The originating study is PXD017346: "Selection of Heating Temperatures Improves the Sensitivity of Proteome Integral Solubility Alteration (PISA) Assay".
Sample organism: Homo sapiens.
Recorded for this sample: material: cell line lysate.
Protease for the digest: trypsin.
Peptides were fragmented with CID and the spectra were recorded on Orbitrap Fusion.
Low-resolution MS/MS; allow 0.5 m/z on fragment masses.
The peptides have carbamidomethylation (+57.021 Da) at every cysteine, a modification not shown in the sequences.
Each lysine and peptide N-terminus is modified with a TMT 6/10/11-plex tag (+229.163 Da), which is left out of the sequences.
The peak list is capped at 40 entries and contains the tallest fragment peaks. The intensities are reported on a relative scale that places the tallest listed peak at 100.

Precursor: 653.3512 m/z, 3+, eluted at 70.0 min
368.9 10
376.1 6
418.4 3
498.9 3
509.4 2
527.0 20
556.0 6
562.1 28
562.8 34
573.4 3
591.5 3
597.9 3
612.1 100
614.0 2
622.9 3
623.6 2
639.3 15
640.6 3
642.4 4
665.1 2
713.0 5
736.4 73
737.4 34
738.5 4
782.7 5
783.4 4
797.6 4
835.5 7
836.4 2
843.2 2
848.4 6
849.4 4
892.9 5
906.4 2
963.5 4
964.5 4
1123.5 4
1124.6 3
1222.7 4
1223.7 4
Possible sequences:
1) QEFDVFGAVPFFAVR - highly likely, 90%
Modified residues: only the fixed ones; Molecular formula: C92[13C]4H137N20[15N]O23; Monoisotopic mass: 1957.0301 Da; Precursor mass error: +0.9 ppm; Explained intensity: 76%; Order not fixed by the main ion series: Q1-V5, F11-R15
Interpreted peaks: y6^2 (368.9) | y7^2 (418.4) | b7^2 (527.0) | y10^2 (556.0) | b8^2 (562.1) | b9^2 (612.1) | y5 (639.3) | y6 (736.4) | y6 isotope (737.4) | y7 (835.5) | y7 isotope (836.4) | b5 (848.4) | b5 isotope (849.4) | y8 (906.4) | y9 (963.5) | b8 (1123.5) | b8 isotope (1124.6) | b9 (1222.7) | b9 isotope (1223.7)